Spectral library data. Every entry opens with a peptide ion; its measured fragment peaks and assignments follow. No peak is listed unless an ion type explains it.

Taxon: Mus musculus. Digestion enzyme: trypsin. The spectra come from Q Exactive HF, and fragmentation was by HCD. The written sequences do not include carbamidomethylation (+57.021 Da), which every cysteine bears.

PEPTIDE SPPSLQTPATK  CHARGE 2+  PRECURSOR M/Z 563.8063
129.102 : 97 "y1-H2O"
130.086 : 18 "y1-NH3"
147.112 : 27 "y1"
157.097 : 100 "a2"
169.097 : 3 "int PA"
185.092 : 41 "b2"
212.102 : 5 "int QT-H2O"
230.112 : 5 "int QT"
248.159 : 14 "y2"
282.144 : 4 "b3"
301.186 : 11 "y3-H2O"
416.254 : 35 "y4"
426.232 : 4 "int PSLQ"
471.763 : 10 "y9++"
517.306 : 17 "y5"
520.292 : 14 "y10++"
645.352 : 5 "y6"
758.435 : 4 "y7"
845.470 : 12 "y8"
942.521 : 56 "y9"
Reliability: very strong, 99%

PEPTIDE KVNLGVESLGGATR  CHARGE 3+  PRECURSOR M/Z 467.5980
158.092 : 8 "y1-NH3"
175.118 : 36 "y1"
186.087 : 2 "int GGA"
228.133 : 9 "int LGG"
259.139 : 10 "y2-NH3"
276.166 : 5 "y2"
285.154 : 4 "int NLG"
342.211 : 2 "b3"
384.224 : 3 "int VNLG"
404.223 : 19 "y4"
444.219 : 5 "y5-NH3"
461.245 : 100 "y5"
495.295 : 4 "b5-NH3"
512.319 : 10 "b5"
574.328 : 9 "y6"
583.391 : 5 "a6"
611.386 : 12 "b6"
661.363 : 14 "y7"
740.422 : 5 "b7"
809.446 : 7 "b8-H2O"
827.459 : 6 "b8"
Reliability: very strong, 99%

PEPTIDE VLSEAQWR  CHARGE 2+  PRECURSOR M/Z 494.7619
158.092 : 12 "y1-NH3"
159.091 : 25 "W immonium"
173.128 : 15 "int LS-CO"
175.118 : 38 "y1"
183.111 : 3 "int LS-H2O"
185.164 : 69 "a2"
189.086 : 7 "int SE-CO"
201.123 : 7 "int LS"
213.159 : 19 "b2"
217.081 : 11 "int SE"
344.169 : 10 "y2-NH3"
361.196 : 9 "y2"
416.173 : 3 "int SEAQ"
489.258 : 6 "y3"
560.291 : 31 "y4"
689.334 : 13 "y5"
758.354 : 3 "y6-H2O"
776.365 : 100 "y6"
889.442 : 13 "y7"
Reliability: very strong, 99%

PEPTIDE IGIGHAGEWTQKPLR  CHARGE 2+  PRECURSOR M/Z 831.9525
159.092 : 14 "W immonium"
171.111 : 12 "b2"
175.118 : 50 "y1"
195.087 : 17 "int GH"
266.122 : 10 "int GHA"
385.253 : 40 "y3"
450.279 : 17 "a5"
478.271 : 14 "b5"
513.349 : 10 "y4"
549.312 : 19 "b6"
690.356 : 18 "y12++"
742.452 : 12 "y6"
746.903 : 15 "y13++"
775.409 : 13 "y14++"
822.951 : 11 "precursor-H2O++"
928.535 : 20 "y7"
1057.583 : 16 "y8"
1114.595 : 92 "y9"
1185.643 : 100 "y10"
1322.693 : 12 "y11"
Reliability: very strong, 99%